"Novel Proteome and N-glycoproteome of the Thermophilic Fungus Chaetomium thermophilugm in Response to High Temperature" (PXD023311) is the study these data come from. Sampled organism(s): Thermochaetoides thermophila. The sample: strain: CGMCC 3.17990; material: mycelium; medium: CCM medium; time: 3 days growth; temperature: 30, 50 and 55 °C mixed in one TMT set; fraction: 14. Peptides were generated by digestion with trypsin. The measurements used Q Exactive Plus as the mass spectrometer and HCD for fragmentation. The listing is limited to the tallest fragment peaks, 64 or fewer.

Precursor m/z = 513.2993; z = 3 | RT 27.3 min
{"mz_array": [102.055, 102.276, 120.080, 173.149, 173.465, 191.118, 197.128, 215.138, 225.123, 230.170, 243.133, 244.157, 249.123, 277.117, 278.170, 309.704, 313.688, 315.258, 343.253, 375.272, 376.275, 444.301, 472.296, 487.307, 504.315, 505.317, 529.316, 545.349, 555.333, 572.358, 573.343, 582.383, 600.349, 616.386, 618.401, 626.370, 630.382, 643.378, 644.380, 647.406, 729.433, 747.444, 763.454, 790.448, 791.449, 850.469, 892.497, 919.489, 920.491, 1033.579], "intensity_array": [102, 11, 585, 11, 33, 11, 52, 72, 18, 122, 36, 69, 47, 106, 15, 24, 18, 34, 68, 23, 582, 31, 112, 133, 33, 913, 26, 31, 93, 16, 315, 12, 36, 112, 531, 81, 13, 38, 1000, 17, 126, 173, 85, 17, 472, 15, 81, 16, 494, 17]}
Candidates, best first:
  (tmt)-IETAFELEK(tmt) (secure, 99%)
Mods: a TMT 6/10/11-plex tag on the N-terminus and a TMT 6/10/11-plex tag on K9; Theoretical neutral mass: 1536.8805 Da; Error: -2.9 ppm; Share of listed intensity explained: 94%; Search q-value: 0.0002; From protein: S-adenosyl-L-methionine-dependent methyltransferase (CTHT_0037410, G0S7Y2); Position in protein: 206-214; Order not fixed by the main ion series: none
Fragment assignments: {"376.275": "y1 +K(tmt)", "505.317": "y2 +E", "618.401": "y3 +L", "309.704": "y3^2", "747.444": "y4 +E", "343.253": "b1 +(tmt)-I", "472.296": "b2 +E", "573.343": "b3 +T", "644.380": "b4 +A", "791.449": "b5 +F", "920.491": "b6 +E", "1033.579": "b7 +L", "487.307": "y2-H2O", "244.157": "y2-H2O^2", "729.433": "y4-H2O", "555.333": "b3-H2O", "626.370": "b4-H2O", "315.258": "a1", "444.301": "a2", "545.349": "a3", "616.386": "a4", "763.454": "a5", "892.497": "a6", "215.138": "int(EL-CO)", "225.123": "int(EL-H2O)", "243.133": "int(EL)", "249.123": "int(FE-CO)", "277.117": "int(FE)", "102.055": "imm. E", "120.080": "imm. F", "230.170": "tag ion"}